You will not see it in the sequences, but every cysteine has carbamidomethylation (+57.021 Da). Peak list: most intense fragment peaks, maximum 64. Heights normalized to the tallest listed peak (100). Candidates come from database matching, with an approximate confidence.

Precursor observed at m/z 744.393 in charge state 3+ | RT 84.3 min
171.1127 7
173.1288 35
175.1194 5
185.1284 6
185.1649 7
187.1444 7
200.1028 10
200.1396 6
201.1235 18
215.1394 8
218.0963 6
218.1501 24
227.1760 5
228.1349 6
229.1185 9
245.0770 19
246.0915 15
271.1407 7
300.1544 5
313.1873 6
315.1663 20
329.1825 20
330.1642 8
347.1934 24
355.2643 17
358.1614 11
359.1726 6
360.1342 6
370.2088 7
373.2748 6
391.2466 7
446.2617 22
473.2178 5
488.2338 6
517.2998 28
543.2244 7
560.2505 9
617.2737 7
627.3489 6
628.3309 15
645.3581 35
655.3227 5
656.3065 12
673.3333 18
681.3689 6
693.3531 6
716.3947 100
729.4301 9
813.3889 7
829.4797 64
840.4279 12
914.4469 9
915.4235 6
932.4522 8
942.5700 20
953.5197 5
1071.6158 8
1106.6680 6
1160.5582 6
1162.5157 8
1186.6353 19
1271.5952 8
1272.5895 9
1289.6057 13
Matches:
1. SLNMNLSATLDELLAQAVEAK (prob. 99%)
Modified residues: none
Calculated monoisotopic mass: 2230.1515 Da
Bonds covered: 15 of 20
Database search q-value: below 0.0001
Protein: Post-segregation antitoxin CcdA (GPY51_06465, A0A6L9JK65)
Protein positions: 29-49
Species: Photorhabdus laumondii
Precursor neutral mass: 2230.157 Da
Identified fragments:
171.1127 7 int AV
173.1288 35 a(2)
175.1194 5 ?
185.1284 6 int LA
185.1649 7 ?
187.1444 7 int TL-CO
200.1028 10 int AQ
200.1396 6 y(2)-H2O
201.1235 18 b(2)
215.1394 8 int TL
218.0963 6 int NM-CO
218.1501 24 y(2)
227.1760 5 int LL
228.1349 6 int LN
229.1185 9 int LD
245.0770 19 int DE
246.0915 15 int NM
271.1407 7 int AQA
300.1544 5 int AVE
313.1873 6 int LAQ
315.1663 20 b(3)
329.1825 20 y(3)-H2O
330.1642 8 y(3)-NH3
347.1934 24 y(3)
355.2643 17 ?
358.1614 11 int LDE
359.1726 6 int LNM
360.1342 6 int NMN
370.2088 7 int AQAV
373.2748 6 ?
391.2466 7 ?
446.2617 22 y(4)
473.2178 5 int LNMN
488.2338 6 ?
517.2998 28 y(5)
543.2244 7 b(5)-NH3
560.2505 9 b(5)
617.2737 7 ?
627.3489 6 y(6)-H2O
628.3309 15 y(6)-NH3
645.3581 35 y(6)
655.3227 5 b(6)-H2O
656.3065 12 b(6)-NH3
673.3333 18 b(6)
681.3689 6 ?
693.3531 6 ?
716.3947 100 y(7)
729.4301 9 ?
813.3889 7 b(8)-H2O
829.4797 64 y(8)
840.4279 12 ?
914.4469 9 b(9)-H2O
915.4235 6 b(9)-NH3
932.4522 8 b(9)
942.5700 20 y(9)
953.5197 5 ?
1071.6158 8 y(10)
1106.6680 6 ?
1160.5582 6 b(11)
1162.5157 8 ?
1186.6353 19 y(11)
1271.5952 8 b(12)-H2O
1272.5895 9 b(12)-NH3
1289.6057 13 b(12)

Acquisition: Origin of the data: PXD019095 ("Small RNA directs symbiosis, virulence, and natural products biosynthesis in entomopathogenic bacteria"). The sample under study is from Photorhabdus laumondii. enzyme=trypsin. The measurements were made on Q Exactive.